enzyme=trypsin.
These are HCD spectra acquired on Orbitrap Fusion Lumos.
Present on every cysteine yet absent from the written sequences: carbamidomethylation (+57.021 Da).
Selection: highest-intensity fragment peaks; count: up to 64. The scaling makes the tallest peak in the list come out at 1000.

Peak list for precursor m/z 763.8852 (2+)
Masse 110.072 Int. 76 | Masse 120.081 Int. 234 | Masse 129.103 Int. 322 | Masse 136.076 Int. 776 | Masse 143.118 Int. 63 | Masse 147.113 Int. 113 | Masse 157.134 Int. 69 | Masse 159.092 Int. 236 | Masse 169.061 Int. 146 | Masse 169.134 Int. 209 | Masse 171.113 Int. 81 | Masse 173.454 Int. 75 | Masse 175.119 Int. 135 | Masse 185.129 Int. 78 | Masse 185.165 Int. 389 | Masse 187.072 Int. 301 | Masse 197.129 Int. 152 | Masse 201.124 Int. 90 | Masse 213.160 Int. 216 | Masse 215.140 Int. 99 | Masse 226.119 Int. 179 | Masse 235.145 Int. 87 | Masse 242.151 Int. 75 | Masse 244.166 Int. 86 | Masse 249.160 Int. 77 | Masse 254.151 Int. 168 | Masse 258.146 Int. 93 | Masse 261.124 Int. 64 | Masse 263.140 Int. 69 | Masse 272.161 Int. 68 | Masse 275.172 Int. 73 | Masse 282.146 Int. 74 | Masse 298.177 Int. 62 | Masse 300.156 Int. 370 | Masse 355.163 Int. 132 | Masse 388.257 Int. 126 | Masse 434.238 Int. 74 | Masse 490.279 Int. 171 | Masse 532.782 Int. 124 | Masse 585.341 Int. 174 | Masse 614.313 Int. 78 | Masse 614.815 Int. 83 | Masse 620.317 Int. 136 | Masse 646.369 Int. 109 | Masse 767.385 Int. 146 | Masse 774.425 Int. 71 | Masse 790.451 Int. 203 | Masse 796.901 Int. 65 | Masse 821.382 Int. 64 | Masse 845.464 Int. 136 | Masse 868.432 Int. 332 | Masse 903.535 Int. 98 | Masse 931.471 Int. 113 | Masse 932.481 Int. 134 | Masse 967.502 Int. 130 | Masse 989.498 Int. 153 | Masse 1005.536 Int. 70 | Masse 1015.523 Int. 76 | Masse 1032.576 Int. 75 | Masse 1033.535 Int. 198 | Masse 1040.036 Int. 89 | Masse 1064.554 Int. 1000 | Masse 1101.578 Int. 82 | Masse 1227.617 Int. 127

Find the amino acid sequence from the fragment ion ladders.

Precursor (2+) at m/z 763.8852: neutral mass 1525.756 Da.

y fragments, read from the C-terminus, starting with one water and one proton (19.018):
y1 175.119: +156.101 = R
y? 434.238: +259.119 = a gap that could be C(+57.02) + V, or K + M, or M + Q
y? 620.317: +186.079 = W
y? 767.385: +147.068 = F
y? 868.432: +101.047 = T
y? 967.502: +99.070 = V
y? 1064.554: +97.052 = P
y? 1227.617: +163.063 = Y
From the end of the y ladder to the whole peptide (MH+): 299.15 = a gap that could be L/I + W

Take a proton (1.007) as the start and read the b series from the N-terminus:
b? 187.072: +186.065 = a gap that could be W, or A + D, or E + G
b? 300.156: +113.084 = L/I

These steps get as far as <186.065>LYPVTFW<259.119>R, leaving the gaps open. L is written for L/I.

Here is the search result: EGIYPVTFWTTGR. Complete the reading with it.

186.065: EG, 186.064 by calculation
259.119: TTG, 259.117 by calculation
The peptide's calculated mass is 1525.757 Da.

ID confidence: high, 99%
Identified fragments:
mz,ion
175.12,y1
434.24,y4
620.32,y5
767.39,y6
868.43,y7
967.50,y8
1064.55,y9
532.78,y9++
1227.62,y10
614.31,y10++
187.07,b2
300.16,b3
169.06,b2-H2O
282.15,b3-H2O
272.16,a3
143.12,int. GI-CO
169.13,int. PV-CO
171.11,int. GI
197.13,int. PV
201.12,int. VT
261.12,int. YP
298.18,int. PVT
120.08,immonium F
136.08,immonium Y
159.09,immonium W
614.82,y10++ iso1
Looks chimeric with: VLVDGREYTPQEISAMILQK (3+, m/z 764.08): y1 147.11, b2 213.16, y2 275.17, y3 388.26, y7 790.45, y8 903.54, b8 932.48, y9 1032.58, b9 1033.54